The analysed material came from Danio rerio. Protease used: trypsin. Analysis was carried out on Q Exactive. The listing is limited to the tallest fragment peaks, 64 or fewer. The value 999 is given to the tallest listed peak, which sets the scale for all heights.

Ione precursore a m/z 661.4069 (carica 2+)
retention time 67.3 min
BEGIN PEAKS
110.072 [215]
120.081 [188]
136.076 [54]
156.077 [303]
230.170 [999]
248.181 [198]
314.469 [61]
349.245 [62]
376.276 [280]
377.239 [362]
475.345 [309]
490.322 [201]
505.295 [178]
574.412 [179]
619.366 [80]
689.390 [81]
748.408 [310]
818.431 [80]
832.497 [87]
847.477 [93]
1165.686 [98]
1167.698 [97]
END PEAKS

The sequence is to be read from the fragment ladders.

The precursor's neutral mass is 1320.799 Da, given m/z 661.4069 and charge 2+.

y series, C-terminal residue first, counted from water plus a proton (19.018):
y1 376.276: +357.258 = K(+229.16)
y2 475.345: +99.069 = V
y3 574.412: +99.067 = V
y5 832.497: +258.085 = tentatively E + E
Remaining mass between the last y ion and MH+: 489.31 = a mass that would fit F + L/I, after taking off the terminal +229.16

From a start of one proton (1.007), the b ions read from the N-terminal end:
b1 377.239: +376.232 = F with the terminal +229.16
b2 490.322: +113.083 = L/I
b3 619.366: +129.044 = E
b4 748.408: +129.042 = E
b5 847.477: +99.069 = V
Between the last b ion and the whole peptide (MH+ - H2O): 456.32 = a mass that would fit K(+229.16) + V

The spectrum is assigned to [+229.1629]-FLEEVVK[+229.1629], calculated mass 1320.806 Da. Telling L from I takes more than these masses.

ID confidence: very high
Identified fragments:
  120.081 F immonium
  230.170 tag ion
  349.245 a1
  376.276 y1
  377.239 b1
  475.345 y2
  490.322 b2
  574.412 y3
  619.366 b3
  748.408 b4
  832.497 y5
  847.477 b5